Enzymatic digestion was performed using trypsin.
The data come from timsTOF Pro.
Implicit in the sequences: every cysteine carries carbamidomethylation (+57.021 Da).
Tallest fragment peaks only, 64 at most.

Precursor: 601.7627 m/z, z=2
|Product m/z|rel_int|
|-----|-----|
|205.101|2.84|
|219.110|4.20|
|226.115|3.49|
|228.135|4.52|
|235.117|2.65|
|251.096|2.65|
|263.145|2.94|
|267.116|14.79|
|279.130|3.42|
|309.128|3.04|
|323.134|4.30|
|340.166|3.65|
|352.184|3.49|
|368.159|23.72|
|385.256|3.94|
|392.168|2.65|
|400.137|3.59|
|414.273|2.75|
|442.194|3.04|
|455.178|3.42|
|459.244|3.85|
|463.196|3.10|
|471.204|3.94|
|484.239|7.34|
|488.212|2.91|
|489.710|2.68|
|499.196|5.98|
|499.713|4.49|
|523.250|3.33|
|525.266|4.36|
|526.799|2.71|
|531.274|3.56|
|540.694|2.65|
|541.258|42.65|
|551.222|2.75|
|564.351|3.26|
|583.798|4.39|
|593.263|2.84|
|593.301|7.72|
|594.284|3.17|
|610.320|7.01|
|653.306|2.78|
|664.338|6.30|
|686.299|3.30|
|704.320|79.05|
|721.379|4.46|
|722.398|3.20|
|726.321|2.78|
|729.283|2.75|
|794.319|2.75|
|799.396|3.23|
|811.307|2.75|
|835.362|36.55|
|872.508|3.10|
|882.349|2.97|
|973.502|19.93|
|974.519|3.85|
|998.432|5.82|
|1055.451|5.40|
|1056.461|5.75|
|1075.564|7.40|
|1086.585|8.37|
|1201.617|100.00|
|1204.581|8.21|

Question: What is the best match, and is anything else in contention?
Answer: {"FGYMYGSYSK": "99%"}

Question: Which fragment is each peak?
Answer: y_6 at 704.320; y_5 at 541.258; y_7 at 835.362; b_3 at 368.159; y_4 at 484.239; b_4 at 499.196; y_8 at 998.432; y_9 iso1 at 1056.461; y_9 at 1055.451; y_8^2+ at 499.713; a_4 at 471.204; a_3 at 340.166; y_5-H2O at 523.250; b_2 at 205.101

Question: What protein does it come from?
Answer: Nuclear protein localization protein 4 (NPL4, P33755), residues 260 to 269.

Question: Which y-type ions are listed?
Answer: y4, y5, y6, y7, y8 and y9.

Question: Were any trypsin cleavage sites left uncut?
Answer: Zero missed sites.

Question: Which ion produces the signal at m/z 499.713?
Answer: The annotation at m/z 499.713 is y_8^2+, which stands for the last 8 residues (YMYGSYSK), charge 2+.